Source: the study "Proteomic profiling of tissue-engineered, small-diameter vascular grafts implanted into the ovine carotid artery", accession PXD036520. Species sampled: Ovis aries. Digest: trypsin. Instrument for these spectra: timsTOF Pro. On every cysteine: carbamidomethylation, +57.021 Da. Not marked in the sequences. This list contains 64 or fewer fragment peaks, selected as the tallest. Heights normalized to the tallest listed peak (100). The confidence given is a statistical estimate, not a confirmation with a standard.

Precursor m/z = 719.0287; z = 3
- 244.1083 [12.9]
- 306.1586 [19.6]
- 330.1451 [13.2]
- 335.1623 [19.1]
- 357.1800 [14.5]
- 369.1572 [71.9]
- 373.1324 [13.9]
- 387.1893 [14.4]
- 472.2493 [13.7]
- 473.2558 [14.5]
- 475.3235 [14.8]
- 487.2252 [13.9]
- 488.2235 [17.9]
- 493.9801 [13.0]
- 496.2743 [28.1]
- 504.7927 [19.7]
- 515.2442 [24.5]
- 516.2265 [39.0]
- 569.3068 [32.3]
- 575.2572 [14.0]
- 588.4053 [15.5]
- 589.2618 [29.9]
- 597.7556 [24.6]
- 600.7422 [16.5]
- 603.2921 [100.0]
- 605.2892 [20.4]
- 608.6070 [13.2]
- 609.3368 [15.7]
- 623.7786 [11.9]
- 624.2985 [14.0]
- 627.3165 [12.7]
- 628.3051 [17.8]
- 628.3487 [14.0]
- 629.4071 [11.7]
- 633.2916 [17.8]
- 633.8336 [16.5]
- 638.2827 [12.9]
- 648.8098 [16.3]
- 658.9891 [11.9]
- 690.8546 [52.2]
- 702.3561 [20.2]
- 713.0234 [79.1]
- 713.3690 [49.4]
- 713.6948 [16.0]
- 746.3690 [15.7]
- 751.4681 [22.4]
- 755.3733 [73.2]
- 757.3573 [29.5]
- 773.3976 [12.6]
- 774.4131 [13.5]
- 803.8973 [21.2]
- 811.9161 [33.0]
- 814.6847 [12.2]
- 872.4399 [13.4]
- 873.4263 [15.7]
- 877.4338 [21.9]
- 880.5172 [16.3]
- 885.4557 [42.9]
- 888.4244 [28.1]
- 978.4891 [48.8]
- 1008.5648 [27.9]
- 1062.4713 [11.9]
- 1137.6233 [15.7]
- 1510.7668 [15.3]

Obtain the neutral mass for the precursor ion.
2154.064 Da = 3 × (m/z − 1.00728).

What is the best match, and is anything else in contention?
QAWFIENEEQEYIKTVK (prob. 0.99)

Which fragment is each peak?
- 713.0234: precursor-18^3+
- 755.3733: y12^2+
- 369.1572: b3-17
- 690.8546: y11^2+
- 978.4891: y15^2+
- 885.4557: y14^2+
- 516.2265: b4-17
- 811.9161: y13^2+
- 569.3068: y9^2+
- 757.3573: b6-18
- 496.2743: y8-17^2+
- 1008.5648: y8
- 515.2442: b4-18
- 751.4681: y6
- 504.7927: y8^2+
- 633.8336: y10^2+
- 880.5172: y7
- 746.3690: y12-18^2+
- 1137.6233: y9
- 588.4053: y5
- 475.3235: y4
- 373.1324: ENE internal
Looks chimeric with: FFEHFGDLSNADAVMNNPK, 3+, precursor 718.33. Ions: y4 472.2493, y5 603.2921, y6 702.3561, y7 773.3976, y8 888.4244